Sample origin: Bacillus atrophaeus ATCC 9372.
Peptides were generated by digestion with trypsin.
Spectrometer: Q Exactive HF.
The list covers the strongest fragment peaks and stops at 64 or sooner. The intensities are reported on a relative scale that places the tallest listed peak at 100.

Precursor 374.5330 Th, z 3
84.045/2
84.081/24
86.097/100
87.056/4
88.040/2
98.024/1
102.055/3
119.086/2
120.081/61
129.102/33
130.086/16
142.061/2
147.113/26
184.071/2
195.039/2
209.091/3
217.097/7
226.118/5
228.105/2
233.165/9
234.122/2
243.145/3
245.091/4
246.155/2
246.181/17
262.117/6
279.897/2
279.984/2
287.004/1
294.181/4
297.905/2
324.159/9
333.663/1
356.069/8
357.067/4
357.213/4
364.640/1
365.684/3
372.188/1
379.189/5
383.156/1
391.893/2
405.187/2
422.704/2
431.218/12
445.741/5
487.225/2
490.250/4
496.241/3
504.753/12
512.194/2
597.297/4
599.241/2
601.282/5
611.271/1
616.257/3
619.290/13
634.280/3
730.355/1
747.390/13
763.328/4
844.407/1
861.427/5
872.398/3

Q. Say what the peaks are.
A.
147.113  y1
246.181  y2
490.250  y4
619.290  y5
747.390  y6
861.427  y7
431.218  y7++
504.753  y8++
129.102  y1-H2O
130.086  y1-NH3
357.213  y3-H2O
601.282  y5-H2O
365.684  y6-NH3++
844.407  y7-NH3
422.704  y7-NH3++
496.241  y8-NH3++
233.165  a2
234.122  int FN-CO
243.145  int NK
262.117  int FN
372.188  int NKE
84.045  immonium E-H2O
84.081  immonium K-NH3
86.097  immonium L/I
87.056  immonium N
88.040  immonium D
102.055  immonium E
120.081  immonium F

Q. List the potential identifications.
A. IFNKEDEVK
Assignment confidence: 99%

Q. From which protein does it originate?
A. Iron-siderophore ABC transporter (Binding lipoprotein) (BATR1942_20615, A0ABM5M4E2), residues 162 to 170.

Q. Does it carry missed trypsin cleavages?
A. Yes; the enzyme missed 1, after K4.

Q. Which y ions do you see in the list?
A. y1, y2, y4, y5, y6, y7 and y8.

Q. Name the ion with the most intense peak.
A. The identity of the m/z 86.097 peak is immonium L/I: the immonium ion of leucine or isoleucine.